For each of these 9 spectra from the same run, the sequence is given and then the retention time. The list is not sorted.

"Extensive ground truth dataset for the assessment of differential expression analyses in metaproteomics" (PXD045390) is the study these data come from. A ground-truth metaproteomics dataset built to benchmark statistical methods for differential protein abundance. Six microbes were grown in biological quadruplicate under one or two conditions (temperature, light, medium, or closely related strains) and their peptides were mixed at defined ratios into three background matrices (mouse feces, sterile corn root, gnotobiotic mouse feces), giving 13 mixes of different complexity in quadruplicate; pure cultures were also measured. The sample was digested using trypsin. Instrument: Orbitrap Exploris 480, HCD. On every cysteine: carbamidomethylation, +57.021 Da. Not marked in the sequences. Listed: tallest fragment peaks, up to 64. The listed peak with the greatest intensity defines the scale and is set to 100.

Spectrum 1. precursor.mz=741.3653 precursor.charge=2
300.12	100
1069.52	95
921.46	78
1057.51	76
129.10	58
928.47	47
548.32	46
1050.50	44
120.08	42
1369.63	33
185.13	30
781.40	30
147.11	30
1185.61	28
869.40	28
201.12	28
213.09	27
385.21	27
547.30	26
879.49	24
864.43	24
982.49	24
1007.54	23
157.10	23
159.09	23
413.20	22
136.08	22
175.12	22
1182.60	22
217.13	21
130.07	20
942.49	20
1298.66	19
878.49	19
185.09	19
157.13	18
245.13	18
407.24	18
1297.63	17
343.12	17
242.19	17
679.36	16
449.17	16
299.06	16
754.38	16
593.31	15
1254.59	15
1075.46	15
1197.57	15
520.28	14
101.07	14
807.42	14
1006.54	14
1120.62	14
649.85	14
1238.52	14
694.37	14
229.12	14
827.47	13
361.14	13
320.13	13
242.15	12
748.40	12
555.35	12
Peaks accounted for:
m/z 147.11: y1+ +K
m/z 520.28: y4+ +IME
m/z 754.38: y6+ +YA
m/z 869.40: y7+ +D
m/z 982.49: y8+ +I
m/z 1069.52: y9+ +S
m/z 1182.60: y10+ +I
m/z 1297.63: y11+ +D
m/z 185.09: b2+ +SP
m/z 300.12: b3+ +D
m/z 413.20: b4+ +I
m/z 129.10: y1-H2O+
m/z 1057.51: b10-H2O+
m/z 157.10: a2+
m/z 385.21: a4+
m/z 136.08: immonium Y
First choice: SPDISIDYAIMEK
Probability correct: 0.99
Likely interfering peptide: ALLKEFSFPFRQ (2+), giving b2+ 185.13, y4+ 547.30, b5+ 555.35, y5+ 694.37, y6+ 781.40, y7+ 928.47, y9+ 1185.61
Elution time: 100.2 minutes

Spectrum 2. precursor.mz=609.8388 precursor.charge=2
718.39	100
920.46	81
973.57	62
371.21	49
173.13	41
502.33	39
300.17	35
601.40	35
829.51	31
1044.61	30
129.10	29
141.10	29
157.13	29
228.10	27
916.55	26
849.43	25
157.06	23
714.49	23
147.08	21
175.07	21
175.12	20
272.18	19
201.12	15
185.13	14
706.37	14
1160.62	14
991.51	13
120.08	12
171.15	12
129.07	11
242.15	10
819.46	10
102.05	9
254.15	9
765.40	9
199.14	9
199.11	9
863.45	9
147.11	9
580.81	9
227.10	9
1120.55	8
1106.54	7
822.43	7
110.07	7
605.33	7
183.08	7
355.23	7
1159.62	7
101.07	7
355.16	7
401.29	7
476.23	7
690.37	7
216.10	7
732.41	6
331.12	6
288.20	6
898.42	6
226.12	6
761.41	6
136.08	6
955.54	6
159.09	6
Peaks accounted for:
m/z 175.12: y1+ +R
m/z 288.20: y2+ +L
m/z 401.29: y3+ +L
m/z 502.33: y4+ +T
m/z 601.40: y5+ +V
m/z 714.49: y6+ +L
m/z 829.51: y7+ +D
m/z 916.55: y8+ +S
m/z 973.57: y9+ +G
m/z 1044.61: y10+ +A
m/z 175.07: b2+ +SS
m/z 157.06: b2-H2O+
m/z 228.10: b3-H2O+
m/z 147.08: a2+
m/z 216.10: int(SAG)
m/z 331.12: int(AGSD)
First choice: SSAGSDLVTLLR
Probability correct: 0.99
Likely interfering peptide: ALLAYHGVELATIAEEK (3+), giving y1+ 147.11, b2+ 185.13, y4+ 476.23, y6+ 690.37, y7+ 761.41, y11+ 1159.62
Elution time: 92.9 minutes

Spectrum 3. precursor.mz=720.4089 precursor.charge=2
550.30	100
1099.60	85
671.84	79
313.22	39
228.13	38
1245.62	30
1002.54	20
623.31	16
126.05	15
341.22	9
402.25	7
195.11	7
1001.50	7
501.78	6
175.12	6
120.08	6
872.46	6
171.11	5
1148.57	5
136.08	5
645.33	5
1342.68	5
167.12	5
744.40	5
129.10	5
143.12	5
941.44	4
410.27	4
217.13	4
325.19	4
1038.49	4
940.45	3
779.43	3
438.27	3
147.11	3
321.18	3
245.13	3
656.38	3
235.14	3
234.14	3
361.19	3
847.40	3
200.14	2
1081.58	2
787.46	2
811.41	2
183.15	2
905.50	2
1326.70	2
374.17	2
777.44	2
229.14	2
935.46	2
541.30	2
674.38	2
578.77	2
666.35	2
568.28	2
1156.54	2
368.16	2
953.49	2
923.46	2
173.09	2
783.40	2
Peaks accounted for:
m/z 147.11: y1+ +K
m/z 234.14: y2+ +S
m/z 321.18: y3+ +S
m/z 777.44: y7+
m/z 905.50: y8+ +Q
m/z 1002.54: y9+ +P
m/z 501.78: y9++
m/z 1099.60: y10+ +P
m/z 550.30: y10++
m/z 171.11: b2+ +LG
m/z 228.13: b3+ +G
m/z 341.22: b4+ +L
m/z 438.27: b5+ +P
m/z 129.10: y1-H2O+
m/z 1081.58: y10-H2O+
m/z 541.30: y10-H2O++
m/z 143.12: a2+
m/z 200.14: a3+
m/z 313.22: a4+
m/z 410.27: a5+
m/z 167.12: int(PP-CO)
m/z 195.11: int(PP)
m/z 325.19: int(GGLP)
m/z 666.35: int(PPQTEL)
First choice: LGGLPPQTELLSSK
Probability correct: 0.99
Elution time: 89.1 minutes

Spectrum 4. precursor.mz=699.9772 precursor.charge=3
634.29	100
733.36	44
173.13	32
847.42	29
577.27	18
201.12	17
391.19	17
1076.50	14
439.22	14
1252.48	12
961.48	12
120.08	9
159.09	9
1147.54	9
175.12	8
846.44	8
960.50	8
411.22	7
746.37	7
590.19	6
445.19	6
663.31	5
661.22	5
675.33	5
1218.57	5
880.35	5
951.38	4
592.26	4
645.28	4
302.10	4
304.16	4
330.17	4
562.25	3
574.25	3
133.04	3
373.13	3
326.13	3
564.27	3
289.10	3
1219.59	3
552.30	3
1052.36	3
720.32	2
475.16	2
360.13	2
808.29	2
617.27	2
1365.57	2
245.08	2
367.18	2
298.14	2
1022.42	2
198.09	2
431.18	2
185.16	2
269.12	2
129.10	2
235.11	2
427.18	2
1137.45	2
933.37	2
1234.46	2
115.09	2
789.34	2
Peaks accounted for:
m/z 175.12: y1+ +R
m/z 304.16: y2+ +E
m/z 391.19: y3+ +S
m/z 577.27: y4+ +W
m/z 634.29: y5+ +G
m/z 733.36: y6+ +V
m/z 367.18: y6++
m/z 846.44: y7+ +L
m/z 961.48: y8+ +D
m/z 1076.50: y9+ +D
m/z 1147.54: y10+ +A
m/z 1218.57: y11+ +A
m/z 201.12: b2+ +SI
m/z 330.17: b3+ +E
m/z 445.19: b4+ +D
m/z 592.26: b5+ +F
m/z 663.31: b6+ +A
m/z 720.32: b7+ +G
m/z 880.35: b8+ +C
m/z 951.38: b9+ +A
m/z 1022.42: b10+ +A
m/z 1137.45: b11+ +D
m/z 1252.48: b12+ +D
m/z 1365.57: b13+ +L
m/z 617.27: y5-NH3+
m/z 427.18: b4-H2O+
m/z 574.25: b5-H2O+
m/z 645.28: b6-H2O+
m/z 933.37: b9-H2O+
m/z 1234.46: b12-H2O+
m/z 173.13: a2+
m/z 564.27: a5+
m/z 245.08: int(ED)
m/z 289.10: int(AGC)
m/z 302.10: int(ADD)
m/z 360.13: int(AGCA)
m/z 373.13: int(AADD)
m/z 120.08: immonium F
m/z 133.04: immonium C(cam)
m/z 159.09: immonium W
First choice: SIEDFAGCAADDLVGWSER
Probability correct: 0.99
Elution time: 120.0 minutes

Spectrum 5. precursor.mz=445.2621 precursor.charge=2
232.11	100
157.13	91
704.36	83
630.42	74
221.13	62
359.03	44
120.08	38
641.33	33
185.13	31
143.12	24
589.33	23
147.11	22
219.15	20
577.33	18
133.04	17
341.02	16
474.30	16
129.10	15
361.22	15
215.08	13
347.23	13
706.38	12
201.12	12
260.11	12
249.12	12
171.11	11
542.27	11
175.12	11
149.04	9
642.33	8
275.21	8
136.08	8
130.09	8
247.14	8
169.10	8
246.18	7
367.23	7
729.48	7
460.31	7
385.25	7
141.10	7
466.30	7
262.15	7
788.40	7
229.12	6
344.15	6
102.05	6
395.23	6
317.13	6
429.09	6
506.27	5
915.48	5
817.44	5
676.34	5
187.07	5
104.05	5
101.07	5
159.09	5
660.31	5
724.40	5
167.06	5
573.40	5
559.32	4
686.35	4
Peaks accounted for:
m/z 147.11: y1+ +K
m/z 246.18: y2+ +V
m/z 347.23: y3+ +T
m/z 460.31: y4+ +I
m/z 573.40: y5+ +L
m/z 630.42: y6+ +G
m/z 729.48: y7+ +V
m/z 260.11: b2+ +CV
m/z 317.13: b3+ +G
m/z 129.10: y1-H2O+
m/z 130.09: y1-NH3+
m/z 133.04: a1+
m/z 232.11: a2+
m/z 385.25: int(GLIT)
First choice: CVGLITVK
Probability correct: 0.99
Likely interfering peptide: ALDDLVSR (2+), giving y1+ 175.12, b2+ 185.13, y2+ 262.15, y3+ 361.22, y4+ 474.30, y5+ 589.33, y6+ 704.36, y7+ 817.44
Elution time: 65.3 minutes

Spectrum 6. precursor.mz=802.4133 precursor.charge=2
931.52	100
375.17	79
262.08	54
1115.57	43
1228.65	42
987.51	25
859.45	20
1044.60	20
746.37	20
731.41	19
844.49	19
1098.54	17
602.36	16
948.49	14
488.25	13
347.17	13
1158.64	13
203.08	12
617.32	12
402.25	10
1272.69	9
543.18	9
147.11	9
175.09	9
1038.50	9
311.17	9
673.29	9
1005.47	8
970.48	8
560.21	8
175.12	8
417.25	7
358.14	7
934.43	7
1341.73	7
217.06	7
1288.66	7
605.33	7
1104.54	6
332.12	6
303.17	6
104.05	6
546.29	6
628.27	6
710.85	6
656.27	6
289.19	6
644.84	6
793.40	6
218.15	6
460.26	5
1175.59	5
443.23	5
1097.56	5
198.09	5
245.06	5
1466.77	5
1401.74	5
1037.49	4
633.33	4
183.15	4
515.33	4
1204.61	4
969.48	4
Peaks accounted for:
m/z 175.12: y1+ +R
m/z 303.17: y2+ +Q
m/z 402.25: y3+ +V
m/z 515.33: y4+ +I
m/z 602.36: y5+ +S
m/z 731.41: y6+ +E
m/z 844.49: y7+ +L
m/z 931.52: y8+ +S
m/z 1044.60: y9+ +I
m/z 1158.64: y10+ +N
m/z 1272.69: y11+ +N
m/z 1401.74: y12+ +E
m/z 203.08: b2+ +MA
m/z 332.12: b3+ +E
m/z 560.21: b5+ +NN
m/z 673.29: b6+ +I
m/z 543.18: b5-NH3+
m/z 656.27: b6-NH3+
m/z 175.09: a2+
m/z 793.40: precursor-H2O++
m/z 358.14: int(ENN)
m/z 104.05: immonium M
First choice: MAENNISLESIVQR
Probability correct: 0.99
Likely interfering peptide: M(ox)NIIQQLEAEQAAK (2+), giving y1+ 147.11, y2+ 218.15, b2+ 262.08, y3+ 289.19, b3+ 375.17, y4+ 417.25, b4+ 488.25, y5+ 546.29, y6+ 617.32, y7+ 746.37, y8+ 859.45, y9+ 987.51, y10+ 1115.57, y11+ 1228.65, y12+ 1341.73
Elution time: 91.9 minutes

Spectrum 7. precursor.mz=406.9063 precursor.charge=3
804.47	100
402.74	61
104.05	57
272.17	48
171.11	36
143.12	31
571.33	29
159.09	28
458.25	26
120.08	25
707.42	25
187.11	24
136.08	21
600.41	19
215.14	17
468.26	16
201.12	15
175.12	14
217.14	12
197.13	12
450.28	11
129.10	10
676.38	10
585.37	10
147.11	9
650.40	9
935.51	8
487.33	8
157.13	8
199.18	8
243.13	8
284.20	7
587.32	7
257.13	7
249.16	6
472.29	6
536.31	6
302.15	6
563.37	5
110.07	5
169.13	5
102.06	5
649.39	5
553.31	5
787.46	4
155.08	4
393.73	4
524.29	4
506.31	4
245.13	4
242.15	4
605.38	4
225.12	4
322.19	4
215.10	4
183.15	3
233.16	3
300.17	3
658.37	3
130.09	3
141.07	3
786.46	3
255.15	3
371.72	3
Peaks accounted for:
m/z 147.11: y1+ +K
m/z 450.28: y3+ +FR
m/z 563.37: y4+ +I
m/z 650.40: y5+ +S
m/z 707.42: y6+ +G
m/z 804.47: y7+ +P
m/z 402.74: y7++
m/z 935.51: y8+ +M
m/z 468.26: y8++
m/z 553.31: y10++ +GI
m/z 171.11: b2+ +IG
m/z 284.20: b3+ +I
m/z 129.10: y1-H2O+
m/z 130.09: y1-NH3+
m/z 786.46: y7-H2O+
m/z 393.73: y7-H2O++
m/z 143.12: a2+
m/z 155.08: int(PG)
m/z 201.12: int(SI)
m/z 217.14: int(IM-CO)
m/z 245.13: int(IM)
m/z 302.15: int(GIM)
m/z 104.05: immonium M
m/z 120.08: immonium F
First choice: IGIMPGSIFRK
Probability correct: 0.99
Elution time: 80.4 minutes

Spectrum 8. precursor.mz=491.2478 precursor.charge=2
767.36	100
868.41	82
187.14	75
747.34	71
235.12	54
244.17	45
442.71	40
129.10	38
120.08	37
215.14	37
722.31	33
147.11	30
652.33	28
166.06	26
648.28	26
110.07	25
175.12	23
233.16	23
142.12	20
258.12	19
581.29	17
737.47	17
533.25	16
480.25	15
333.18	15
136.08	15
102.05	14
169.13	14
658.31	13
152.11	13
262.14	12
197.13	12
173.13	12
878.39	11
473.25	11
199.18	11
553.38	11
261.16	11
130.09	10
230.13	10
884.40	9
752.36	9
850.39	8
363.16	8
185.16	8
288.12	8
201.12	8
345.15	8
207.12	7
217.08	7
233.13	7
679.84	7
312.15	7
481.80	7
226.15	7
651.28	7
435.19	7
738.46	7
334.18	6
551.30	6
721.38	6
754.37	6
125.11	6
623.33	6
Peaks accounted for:
m/z 147.11: y1+ +K
m/z 262.14: y2+ +D
m/z 333.18: y3+ +A
m/z 480.25: y4+ +F
m/z 581.29: y5+ +T
m/z 652.33: y6+ +A
m/z 767.36: y7+ +D
m/z 868.41: y8+ +T
m/z 215.14: b2+ +LT
m/z 129.10: y1-H2O+
m/z 130.09: y1-NH3+
m/z 850.39: y8-H2O+
m/z 197.13: b2-H2O+
m/z 312.15: b3-H2O+
m/z 187.14: a2+
m/z 288.12: int(TDA)
m/z 435.19: int(DATF)
m/z 120.08: immonium F
First choice: LTDATFADK
Probability correct: 0.99
Elution time: 49.8 minutes

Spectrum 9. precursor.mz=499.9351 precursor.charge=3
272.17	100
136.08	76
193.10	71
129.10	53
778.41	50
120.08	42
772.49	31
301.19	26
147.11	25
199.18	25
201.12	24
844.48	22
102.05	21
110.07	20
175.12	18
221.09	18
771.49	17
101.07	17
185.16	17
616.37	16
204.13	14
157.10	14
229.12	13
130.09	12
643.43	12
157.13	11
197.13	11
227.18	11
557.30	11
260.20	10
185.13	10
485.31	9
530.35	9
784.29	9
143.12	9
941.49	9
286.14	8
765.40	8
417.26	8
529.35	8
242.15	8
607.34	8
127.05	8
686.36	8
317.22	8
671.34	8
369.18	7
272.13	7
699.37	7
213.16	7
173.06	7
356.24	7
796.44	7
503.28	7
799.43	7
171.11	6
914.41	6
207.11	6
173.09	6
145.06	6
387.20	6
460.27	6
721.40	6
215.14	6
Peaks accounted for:
m/z 175.12: y1+ +R
m/z 272.17: y2+ +P
m/z 387.20: y3+ +D
m/z 557.30: y5+ +GL
m/z 799.43: y7+ +LE
m/z 173.06: b2+ +GD
m/z 286.14: b3+ +I
m/z 699.37: b7+
m/z 941.49: b9+ +LE
m/z 145.06: a2+
m/z 102.05: immonium E
First choice: GDIADKVLEGLDPR
Probability correct: 0.99
Elution time: 95.1 minutes